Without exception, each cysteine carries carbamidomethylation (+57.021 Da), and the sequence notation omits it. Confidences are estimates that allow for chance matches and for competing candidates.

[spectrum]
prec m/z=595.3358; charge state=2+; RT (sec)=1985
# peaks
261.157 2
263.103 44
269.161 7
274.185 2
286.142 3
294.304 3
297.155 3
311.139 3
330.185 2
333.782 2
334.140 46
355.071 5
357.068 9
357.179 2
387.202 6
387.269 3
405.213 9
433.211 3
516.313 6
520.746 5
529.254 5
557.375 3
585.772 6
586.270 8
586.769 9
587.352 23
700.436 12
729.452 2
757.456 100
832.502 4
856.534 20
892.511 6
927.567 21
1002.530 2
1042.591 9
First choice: FDAVGLAELVR - 90%
Modified residues: none | Calculated mass: 1188.6503 Da | Error: +5.7 ppm | Share of listed intensity explained: 76% | From protein: Amidase family protein (MXAN_2852, Q1D8G0) | Protein positions: 9-19 | Organism: Myxococcus xanthus | Residues the ladder does not order: V10-R11
Interpreted peaks:
  757.456 y7
  334.140 b3
  263.103 b2
  587.352 y5
  927.567 y9
  856.534 y8
  700.436 y6
  1042.591 y10
  405.213 a4
  516.313 y4
  433.211 b4
  387.269 y3
  286.142 internal DAV
  274.185 y2

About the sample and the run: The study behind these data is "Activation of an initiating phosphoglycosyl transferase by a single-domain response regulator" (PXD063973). The sample was sourced from Myxococcus xanthus DK 1622. Sample conditions: strain: DK1622 background; material: cells. The peptides result from digestion with trypsin. Instrument and fragmentation method: Orbitrap Exploris 480, HCD.